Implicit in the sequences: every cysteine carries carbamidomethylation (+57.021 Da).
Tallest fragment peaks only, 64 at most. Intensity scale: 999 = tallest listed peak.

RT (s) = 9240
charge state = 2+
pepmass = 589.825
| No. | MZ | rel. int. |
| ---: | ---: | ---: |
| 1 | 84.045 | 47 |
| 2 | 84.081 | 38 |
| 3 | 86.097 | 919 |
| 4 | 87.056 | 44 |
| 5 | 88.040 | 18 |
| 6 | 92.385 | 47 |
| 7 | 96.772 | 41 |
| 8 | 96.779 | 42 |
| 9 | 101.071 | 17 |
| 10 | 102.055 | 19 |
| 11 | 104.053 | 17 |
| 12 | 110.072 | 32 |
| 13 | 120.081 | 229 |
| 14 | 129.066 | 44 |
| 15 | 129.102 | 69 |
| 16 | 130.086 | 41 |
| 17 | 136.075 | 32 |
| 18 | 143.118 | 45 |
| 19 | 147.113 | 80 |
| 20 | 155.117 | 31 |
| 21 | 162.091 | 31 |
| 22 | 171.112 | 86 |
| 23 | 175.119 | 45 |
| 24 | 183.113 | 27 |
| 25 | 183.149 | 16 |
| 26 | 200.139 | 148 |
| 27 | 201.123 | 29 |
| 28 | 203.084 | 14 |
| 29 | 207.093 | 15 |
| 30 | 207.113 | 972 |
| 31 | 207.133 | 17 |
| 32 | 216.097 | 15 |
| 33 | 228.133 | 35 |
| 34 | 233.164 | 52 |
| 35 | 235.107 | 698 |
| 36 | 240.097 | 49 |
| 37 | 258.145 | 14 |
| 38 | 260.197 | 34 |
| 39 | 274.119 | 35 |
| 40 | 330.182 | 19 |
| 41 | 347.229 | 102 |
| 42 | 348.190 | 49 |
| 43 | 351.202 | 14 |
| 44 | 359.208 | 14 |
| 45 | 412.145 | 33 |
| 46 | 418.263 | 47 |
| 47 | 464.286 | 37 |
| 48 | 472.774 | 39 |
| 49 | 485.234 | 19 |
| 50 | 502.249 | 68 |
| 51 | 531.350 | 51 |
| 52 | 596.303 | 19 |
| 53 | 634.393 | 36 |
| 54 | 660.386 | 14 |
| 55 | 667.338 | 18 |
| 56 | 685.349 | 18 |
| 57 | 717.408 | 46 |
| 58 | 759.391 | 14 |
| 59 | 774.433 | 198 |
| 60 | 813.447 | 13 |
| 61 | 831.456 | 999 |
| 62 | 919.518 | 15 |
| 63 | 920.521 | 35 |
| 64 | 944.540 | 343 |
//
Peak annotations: y1 (147.11), y2 (260.20), y3 (347.23), y4 (418.26), y5 (531.35), y6 (660.39), y7 (717.41), y7^2+ (359.21), y8 (774.43), y9 (831.46), y10 (944.54), y10^2+ (472.77), b2 (235.11), b3 (348.19), y1-18 (129.10), y1-17 (130.09), y9-18 (813.45), b3-18 (330.18), a2 (207.11), int IG-28 (143.12), int IG (171.11), int SL-18 (183.11), int SL (201.12), int IGG (228.13), imm(E-18) (84.05), imm(K-17) (84.08), imm(L/I) (86.10), imm(E) (102.06), imm(F) (120.08)
Sequences that fit:
1) SFIGGGELASLK - confident, 99%
Elemental formula: C53H87N13O17; Share of listed intensity explained: 82%; Bonds covered: 10 of 11; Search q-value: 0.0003; Specificity: one end was not made by the enzyme; Order taken from the database: S1-F2

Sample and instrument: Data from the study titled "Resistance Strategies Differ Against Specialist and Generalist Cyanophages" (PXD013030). Sample conditions: organism: Synechococcus; treatment: cyanophage infection. enzyme=trypsin. Acquired on Q Exactive with HCD.